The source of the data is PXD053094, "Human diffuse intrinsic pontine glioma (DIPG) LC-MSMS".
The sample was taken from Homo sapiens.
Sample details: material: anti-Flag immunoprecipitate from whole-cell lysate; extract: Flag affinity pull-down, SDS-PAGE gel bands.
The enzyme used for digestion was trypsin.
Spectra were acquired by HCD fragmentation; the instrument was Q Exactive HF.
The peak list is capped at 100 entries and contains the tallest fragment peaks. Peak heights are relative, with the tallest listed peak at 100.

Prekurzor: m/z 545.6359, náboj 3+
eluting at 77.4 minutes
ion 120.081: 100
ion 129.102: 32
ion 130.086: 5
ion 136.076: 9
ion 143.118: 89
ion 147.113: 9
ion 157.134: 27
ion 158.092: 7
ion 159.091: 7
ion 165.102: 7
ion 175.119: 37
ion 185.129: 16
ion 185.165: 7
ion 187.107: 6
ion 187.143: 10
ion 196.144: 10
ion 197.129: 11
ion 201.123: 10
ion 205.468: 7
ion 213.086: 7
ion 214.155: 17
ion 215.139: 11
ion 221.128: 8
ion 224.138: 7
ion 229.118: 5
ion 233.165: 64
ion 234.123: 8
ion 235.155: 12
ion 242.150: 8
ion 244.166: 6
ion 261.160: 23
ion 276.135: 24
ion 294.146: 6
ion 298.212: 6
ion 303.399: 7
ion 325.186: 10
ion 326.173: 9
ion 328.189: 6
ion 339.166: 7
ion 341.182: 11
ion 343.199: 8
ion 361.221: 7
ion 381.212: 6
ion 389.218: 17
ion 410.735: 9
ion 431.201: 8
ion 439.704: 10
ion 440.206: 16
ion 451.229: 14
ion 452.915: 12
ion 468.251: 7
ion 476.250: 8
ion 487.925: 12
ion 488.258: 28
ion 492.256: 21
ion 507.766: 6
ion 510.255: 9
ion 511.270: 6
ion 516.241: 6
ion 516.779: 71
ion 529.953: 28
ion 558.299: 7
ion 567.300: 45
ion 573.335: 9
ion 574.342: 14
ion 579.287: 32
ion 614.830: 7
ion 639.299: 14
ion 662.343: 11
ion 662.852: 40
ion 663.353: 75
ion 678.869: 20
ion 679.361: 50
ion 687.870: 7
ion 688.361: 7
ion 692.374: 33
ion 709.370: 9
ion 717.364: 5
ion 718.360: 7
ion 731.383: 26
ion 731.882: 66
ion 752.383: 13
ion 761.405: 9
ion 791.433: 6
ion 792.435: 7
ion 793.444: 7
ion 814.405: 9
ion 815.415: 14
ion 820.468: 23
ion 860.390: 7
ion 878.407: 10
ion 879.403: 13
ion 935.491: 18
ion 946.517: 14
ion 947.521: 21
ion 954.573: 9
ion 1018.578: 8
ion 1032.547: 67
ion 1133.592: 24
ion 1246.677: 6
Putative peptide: LFQITPDKIQFER (confident)
Modified residues: none
Formula: C76H119N19O21
Calculated mass: 1633.8828 Da
Error: +1.9 ppm
Backbone bonds with an ion: 11 of 12
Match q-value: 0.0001
Protein: U3 small nucleolar RNA-associated protein 4 homolog (UTP4, Q969X6)
Position in protein: 127-139
Taxon: Homo sapiens
Stretches of unproven order: F11-E12
Matched peaks:
  120.081 imm F
  158.092 y1-NH3
  175.119 y1
  187.143 int(IT-CO)
  197.129 int(IT-H2O)
  213.086 int(PD)
  214.155 int(QI-CO)
  215.139 int(IT)
  233.165 a2
  242.150 int(QI)
  261.160 b2
  276.135 int(FQ)
  325.186 int(QIT-H2O)
  341.182 int(PDK)
  343.199 int(QIT)
  361.221 a3
  389.218 b3
  410.735 y6++
  451.229 y3
  468.251 y7++
  507.766 y8-H2O++
  516.779 y8++
  558.299 y9-H2O++
  567.300 y9++
  579.287 y4
  614.830 y10-H2O++
  678.869 y11-H2O++
  679.361 y11-NH3++
  687.870 y11++
  692.374 y5
  761.405 y12++
  820.468 y6
  935.491 y7
  1032.547 y8
  1133.592 y9
  1246.677 y10